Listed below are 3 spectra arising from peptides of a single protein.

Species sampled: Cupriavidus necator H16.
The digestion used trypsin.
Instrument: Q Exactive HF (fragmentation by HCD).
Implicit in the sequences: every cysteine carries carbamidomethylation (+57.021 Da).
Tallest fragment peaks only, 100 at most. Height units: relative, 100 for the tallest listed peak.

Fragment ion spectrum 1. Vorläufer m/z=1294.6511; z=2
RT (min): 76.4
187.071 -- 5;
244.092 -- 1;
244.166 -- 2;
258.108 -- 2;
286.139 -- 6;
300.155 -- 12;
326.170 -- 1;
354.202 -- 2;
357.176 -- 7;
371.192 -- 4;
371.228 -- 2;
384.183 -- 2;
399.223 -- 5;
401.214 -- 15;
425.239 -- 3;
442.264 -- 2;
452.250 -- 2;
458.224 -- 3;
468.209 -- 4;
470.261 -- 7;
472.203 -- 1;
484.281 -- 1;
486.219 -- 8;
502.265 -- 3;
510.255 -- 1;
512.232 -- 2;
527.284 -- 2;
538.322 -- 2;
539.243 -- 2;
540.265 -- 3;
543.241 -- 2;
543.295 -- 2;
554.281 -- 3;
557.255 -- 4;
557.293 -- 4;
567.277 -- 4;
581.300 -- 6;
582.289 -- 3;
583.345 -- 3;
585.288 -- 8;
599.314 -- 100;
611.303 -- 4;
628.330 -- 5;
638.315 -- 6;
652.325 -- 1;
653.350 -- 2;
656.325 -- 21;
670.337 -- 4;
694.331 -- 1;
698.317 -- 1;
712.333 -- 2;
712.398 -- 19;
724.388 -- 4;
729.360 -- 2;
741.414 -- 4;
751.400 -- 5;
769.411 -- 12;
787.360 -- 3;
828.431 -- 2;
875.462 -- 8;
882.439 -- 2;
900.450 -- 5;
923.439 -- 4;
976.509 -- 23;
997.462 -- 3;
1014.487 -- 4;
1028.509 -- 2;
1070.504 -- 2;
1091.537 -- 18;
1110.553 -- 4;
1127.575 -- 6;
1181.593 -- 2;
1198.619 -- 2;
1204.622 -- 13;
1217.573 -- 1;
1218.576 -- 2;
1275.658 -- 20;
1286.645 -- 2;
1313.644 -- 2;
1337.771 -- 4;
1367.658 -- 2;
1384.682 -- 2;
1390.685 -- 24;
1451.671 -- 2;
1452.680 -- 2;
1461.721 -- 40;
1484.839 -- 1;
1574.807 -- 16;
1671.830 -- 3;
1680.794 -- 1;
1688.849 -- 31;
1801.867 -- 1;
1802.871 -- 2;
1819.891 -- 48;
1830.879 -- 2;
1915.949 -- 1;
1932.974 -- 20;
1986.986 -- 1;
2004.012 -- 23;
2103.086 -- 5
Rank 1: GELGEVAIMNLADALDTYIPTPER
Match confidence: 99%
Assigned peaks:
ion	m/z
y3 +PER	401.214
y4 +T	502.265
y5 +P	599.314
y6 +I	712.398
y7 +Y	875.462
y8 +T	976.509
y9 +D	1091.537
y10 +L	1204.622
y11 +A	1275.658
y12 +D	1390.685
y13 +A	1461.721
y14 +L	1574.807
y15 +N	1688.849
y16 +M	1819.891
y17 +I	1932.974
y18 +A	2004.012
y19 +V	2103.086
b2 +GE	187.071
b3 +L	300.155
b4 +G	357.176
b5 +E	486.219
b6 +V	585.288
b7 +A	656.325
b8 +I	769.411
b9 +M	900.450
b10 +N	1014.487
b11 +L	1127.575
b12 +A	1198.619
b13 +D	1313.644
b14 +A	1384.682
y3-17	384.183
y5-18	581.300
y5-17	582.289
y15-17	1671.830
y16-18	1801.867
y16-17	1802.871
y17-17	1915.949
y18-17	1986.986
b5-18	468.209
b6-18	567.277
b7-18	638.315
b8-18	751.400
b9-18	882.439
b10-17	997.462
b11-17	1110.553
b12-17	1181.593
b14-17	1367.658
a5	458.224
a6	557.293
a7	628.330
a8	741.414
int. ADA	258.108
int. GEV	286.139
int. LADA	371.192
int. LGEV	399.223

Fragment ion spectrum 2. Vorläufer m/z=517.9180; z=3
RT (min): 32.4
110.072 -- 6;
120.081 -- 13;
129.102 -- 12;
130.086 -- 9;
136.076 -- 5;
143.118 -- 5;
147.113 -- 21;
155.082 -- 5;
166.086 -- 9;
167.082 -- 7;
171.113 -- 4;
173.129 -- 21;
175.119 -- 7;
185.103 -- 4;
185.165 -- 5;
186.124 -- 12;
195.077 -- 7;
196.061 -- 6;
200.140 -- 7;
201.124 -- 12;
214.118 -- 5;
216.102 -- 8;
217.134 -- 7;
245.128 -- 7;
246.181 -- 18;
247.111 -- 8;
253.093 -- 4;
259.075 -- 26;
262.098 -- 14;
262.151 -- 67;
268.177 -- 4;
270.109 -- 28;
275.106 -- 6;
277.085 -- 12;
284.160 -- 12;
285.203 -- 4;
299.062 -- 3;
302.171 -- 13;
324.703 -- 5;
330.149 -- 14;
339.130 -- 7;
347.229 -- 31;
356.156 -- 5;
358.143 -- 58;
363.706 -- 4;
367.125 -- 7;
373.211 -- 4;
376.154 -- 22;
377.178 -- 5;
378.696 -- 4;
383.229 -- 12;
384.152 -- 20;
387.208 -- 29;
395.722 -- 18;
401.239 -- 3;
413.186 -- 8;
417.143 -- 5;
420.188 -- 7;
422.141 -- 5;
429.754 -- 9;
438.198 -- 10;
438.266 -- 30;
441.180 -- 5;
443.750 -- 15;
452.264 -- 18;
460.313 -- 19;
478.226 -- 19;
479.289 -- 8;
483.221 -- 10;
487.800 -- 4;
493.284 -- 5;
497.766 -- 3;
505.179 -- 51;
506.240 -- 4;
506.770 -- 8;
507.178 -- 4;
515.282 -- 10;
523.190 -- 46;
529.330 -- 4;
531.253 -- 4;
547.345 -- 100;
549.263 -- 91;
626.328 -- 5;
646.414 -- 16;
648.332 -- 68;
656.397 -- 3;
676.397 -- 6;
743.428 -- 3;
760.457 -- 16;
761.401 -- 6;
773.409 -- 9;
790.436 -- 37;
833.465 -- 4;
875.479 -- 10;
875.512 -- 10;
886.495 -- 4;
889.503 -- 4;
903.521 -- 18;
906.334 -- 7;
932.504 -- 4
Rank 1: EM[Oxidation]VM[Oxidation]PGDNVSITVK
Match confidence: 99%
Assigned peaks:
ion	m/z
y1 +K	147.113
y2 +V	246.181
y3 +T	347.229
y4 +I	460.313
y5 +S	547.345
y6 +V	646.414
y7 +N	760.457
y8 +D	875.479
y9 +G	932.504
y10^2 +P	515.282
b2 +EM[Oxidation]	277.085
b3 +V	376.154
b4 +M[Oxidation]	523.190
b8	906.334
y1-18	129.102
y1-17	130.086
y5-18	529.330
y7-17	743.428
y10-17^2	506.770
b2-18	259.075
b3-18	358.143
b4-18	505.179
int. PGD	270.109
int. SIT-18	284.160
int. SIT	302.171
int. PGDN	384.152
int. VSIT	401.239
int. M[Oxidation]PGD	417.143
int. PGDNV	483.221
Further peaks fit a co-eluting peptide: KRPFFNIVATDSR/3 at m/z 517.62, with y1 175.119, y2 262.151, b2 285.203, y3 377.178, y4 478.226, y5 549.263, y6 648.332, b5 676.397, b6 790.436, b7 903.521

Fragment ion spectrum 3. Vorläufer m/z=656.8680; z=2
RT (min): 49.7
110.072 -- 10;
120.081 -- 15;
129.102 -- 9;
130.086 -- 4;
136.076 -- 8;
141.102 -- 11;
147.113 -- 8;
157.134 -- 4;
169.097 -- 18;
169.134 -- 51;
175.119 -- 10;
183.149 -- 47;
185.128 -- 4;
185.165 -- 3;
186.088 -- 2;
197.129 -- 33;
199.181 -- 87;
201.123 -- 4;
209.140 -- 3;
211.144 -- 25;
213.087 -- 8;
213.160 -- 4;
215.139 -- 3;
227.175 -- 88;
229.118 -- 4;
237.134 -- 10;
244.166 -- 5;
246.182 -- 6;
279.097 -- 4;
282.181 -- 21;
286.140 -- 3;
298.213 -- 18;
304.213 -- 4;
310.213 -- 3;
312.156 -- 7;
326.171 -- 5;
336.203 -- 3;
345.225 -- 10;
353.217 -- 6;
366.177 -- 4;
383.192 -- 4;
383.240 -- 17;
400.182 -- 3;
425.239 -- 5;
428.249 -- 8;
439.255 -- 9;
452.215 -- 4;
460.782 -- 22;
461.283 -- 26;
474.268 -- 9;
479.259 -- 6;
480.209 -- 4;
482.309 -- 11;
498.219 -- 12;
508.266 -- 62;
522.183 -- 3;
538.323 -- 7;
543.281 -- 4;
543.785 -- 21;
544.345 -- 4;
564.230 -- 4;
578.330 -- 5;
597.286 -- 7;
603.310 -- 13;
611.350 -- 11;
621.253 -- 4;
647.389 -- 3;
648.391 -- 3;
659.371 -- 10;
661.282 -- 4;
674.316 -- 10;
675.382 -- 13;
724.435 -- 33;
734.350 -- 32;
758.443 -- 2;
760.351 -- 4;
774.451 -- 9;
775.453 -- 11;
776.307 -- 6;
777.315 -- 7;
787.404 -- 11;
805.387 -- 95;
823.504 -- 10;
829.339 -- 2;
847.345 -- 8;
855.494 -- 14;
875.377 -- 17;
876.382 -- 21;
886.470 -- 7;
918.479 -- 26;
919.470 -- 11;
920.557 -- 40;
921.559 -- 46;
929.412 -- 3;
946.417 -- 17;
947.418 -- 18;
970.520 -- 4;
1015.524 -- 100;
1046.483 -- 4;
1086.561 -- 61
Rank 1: LIAPIAMEEGLR
Match confidence: 99%
Assigned peaks:
ion	m/z
y1 +R	175.119
y3 +GL	345.225
y4 +E	474.268
y5 +E	603.310
y6 +M	734.350
y7 +A	805.387
y8 +I	918.479
y9 +P	1015.524
y9^2	508.266
y10 +A	1086.561
y10^2	543.785
b2 +LI	227.175
b3 +A	298.213
a2	199.181
int. AP-28	141.102
int. IA-28	157.134
int. AP	169.097
int. PI-28	183.149
int. IA	185.128
int. PI	211.144
int. IAP	282.181
int. APIA	353.217
Further peaks fit a co-eluting peptide: VPDIGDYDAVPVIEVHVK/3 at m/z 655.68, with y1 147.113, b2 197.129, y2 246.182, b3 312.156, y3 383.240, b4 425.239, y4 482.309, b6 597.286, y5 611.350, y6 724.435, b7 760.351, y7 823.504, b8 875.377, y8 920.557, b9 946.417

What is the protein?
Elongation factor Tu (tuf1, Q0K5Z9).

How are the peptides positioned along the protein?
GELGEVAIMNLADALDTYIPTPER (184-207), EMVMPGDNVSITVK (351-364), LIAPIAMEEGLR (365-376).

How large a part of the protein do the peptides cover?
The covered part amounts to 50 of 396 residues (13%).